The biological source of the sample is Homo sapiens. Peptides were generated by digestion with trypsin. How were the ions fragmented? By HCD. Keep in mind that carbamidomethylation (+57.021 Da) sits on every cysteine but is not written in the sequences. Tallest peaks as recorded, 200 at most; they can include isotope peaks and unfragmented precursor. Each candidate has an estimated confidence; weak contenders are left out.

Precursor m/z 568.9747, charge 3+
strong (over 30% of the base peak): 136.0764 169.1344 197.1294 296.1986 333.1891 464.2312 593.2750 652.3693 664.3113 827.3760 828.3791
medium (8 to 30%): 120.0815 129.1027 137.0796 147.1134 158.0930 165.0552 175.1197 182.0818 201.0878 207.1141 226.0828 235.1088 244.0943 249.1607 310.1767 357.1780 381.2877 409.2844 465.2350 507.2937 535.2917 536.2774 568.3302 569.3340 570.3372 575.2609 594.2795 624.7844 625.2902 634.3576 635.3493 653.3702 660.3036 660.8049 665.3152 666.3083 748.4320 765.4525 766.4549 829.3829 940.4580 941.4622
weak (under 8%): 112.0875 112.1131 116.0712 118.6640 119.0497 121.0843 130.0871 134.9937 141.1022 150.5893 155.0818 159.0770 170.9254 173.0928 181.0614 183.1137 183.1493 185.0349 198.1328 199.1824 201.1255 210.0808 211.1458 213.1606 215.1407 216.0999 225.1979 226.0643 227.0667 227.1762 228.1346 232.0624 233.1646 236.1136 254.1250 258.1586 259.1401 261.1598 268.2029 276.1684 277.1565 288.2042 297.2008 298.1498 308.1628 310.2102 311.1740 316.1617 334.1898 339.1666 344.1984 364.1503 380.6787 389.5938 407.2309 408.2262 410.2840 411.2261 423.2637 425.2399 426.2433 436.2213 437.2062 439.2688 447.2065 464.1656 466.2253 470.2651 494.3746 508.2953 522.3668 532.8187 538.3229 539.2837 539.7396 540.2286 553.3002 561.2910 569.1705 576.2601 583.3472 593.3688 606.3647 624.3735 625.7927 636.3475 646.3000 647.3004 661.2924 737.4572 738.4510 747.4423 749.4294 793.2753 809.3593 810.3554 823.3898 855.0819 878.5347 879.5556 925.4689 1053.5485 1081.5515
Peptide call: ENLPVVILYAEMGTR (99%)
Elemental formula: C76H125N19O23S | Precursor mass error: +6.2 ppm | Matched intensity: 75% | Bonds covered: 12 of 14 | Residues whose order the peaks leave open: E1-N2, P4-V5
Identified fragments:
112.0875 → imm. R-NH3
136.0764 → imm. Y
137.0796 → imm. Y M+1
158.0930 → y1-NH3
159.0770 → GT internal
169.1344 → PV-CO internal
173.0928 → AE-CO internal
175.1197 → y1
183.1493 → LP-CO internal
197.1294 → PV internal
198.1328 → PV internal M+1
199.1824 → IL-CO internal
201.0878 → AE internal
207.1141 → YA-CO internal
211.1458 → LP internal
213.1606 → VI internal
216.0999 → a2
226.0828 → b2-H2O
227.0667 → b2-NH3
227.1762 → IL internal
228.1346 → NL internal
235.1088 → YA internal
236.1136 → YA internal M+1
244.0943 → b2
249.1607 → LY-CO internal
258.1586 → y2-H2O
259.1401 → y2-NH3
276.1684 → y2
277.1565 → LY internal
296.1986 → PVV internal
297.2008 → PVV internal M+1
316.1617 → y3-NH3
333.1891 → y3
334.1898 → y3 M+1
339.1666 → b3-H2O
357.1780 → b3
364.1503 → YAE internal
409.2844 → LPVV internal
410.2840 → LPVV internal M+1
436.2213 → b4-H2O
437.2062 → b4-NH3
447.2065 → y4-NH3
464.2312 → y4
465.2350 → y4 M+1
522.3668 → PVVIL internal
535.2917 → b5-H2O
536.2774 → b5-NH3
553.3002 → b5
575.2609 → y5-H2O
576.2601 → y5-H2O M+1
593.2750 → y5
594.2795 → y5 M+1
624.3735 → a6
634.3576 → b6-H2O
635.3493 → b6-NH3
636.3475 → b6-NH3 M+1
646.3000 → y6-H2O
647.3004 → y6-H2O M+1
652.3693 → b6
653.3702 → b6 M+1
664.3113 → y6
665.3152 → y6 M+1
737.4572 → a7
747.4423 → b7-H2O
748.4320 → b7-NH3
749.4294 → b7-NH3 M+1
765.4525 → b7
766.4549 → b7 M+1
809.3593 → y7-H2O
810.3554 → y7-NH3
827.3760 → y7
828.3791 → y7 M+1
829.3829 → y7 M+2
878.5347 → b8
940.4580 → y8
941.4622 → y8 M+1
1053.5485 → y9